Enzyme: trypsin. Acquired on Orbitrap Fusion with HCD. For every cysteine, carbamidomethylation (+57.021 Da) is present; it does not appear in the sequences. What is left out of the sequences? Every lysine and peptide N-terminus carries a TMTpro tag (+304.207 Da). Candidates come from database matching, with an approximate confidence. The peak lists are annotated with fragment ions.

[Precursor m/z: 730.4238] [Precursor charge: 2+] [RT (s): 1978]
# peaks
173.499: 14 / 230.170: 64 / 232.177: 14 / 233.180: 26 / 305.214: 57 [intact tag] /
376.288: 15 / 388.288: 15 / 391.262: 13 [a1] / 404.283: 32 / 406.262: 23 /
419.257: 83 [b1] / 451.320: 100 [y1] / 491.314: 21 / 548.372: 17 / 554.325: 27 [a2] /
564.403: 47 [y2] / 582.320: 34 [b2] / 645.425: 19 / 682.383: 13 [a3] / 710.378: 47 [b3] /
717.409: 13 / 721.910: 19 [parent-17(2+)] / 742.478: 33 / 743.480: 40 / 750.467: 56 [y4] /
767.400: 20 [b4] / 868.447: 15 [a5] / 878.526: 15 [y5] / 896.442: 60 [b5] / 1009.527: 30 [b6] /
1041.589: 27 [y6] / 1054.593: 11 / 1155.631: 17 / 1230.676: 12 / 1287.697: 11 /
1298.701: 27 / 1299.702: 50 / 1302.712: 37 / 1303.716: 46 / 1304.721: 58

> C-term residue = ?
That is lysine (K).

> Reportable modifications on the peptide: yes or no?
Negative.

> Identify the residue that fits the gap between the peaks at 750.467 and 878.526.
The gap comes to 128.059. The residue that fits is glutamine (Q), residue mass 128.059.

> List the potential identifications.
NYQGELK
Est. probability: 99%

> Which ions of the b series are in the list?
b1, b2, b3, b4, b5 and b6.

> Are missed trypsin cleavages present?
Missed sites: 0.

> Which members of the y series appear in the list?
y1, y2, y4, y5 and y6.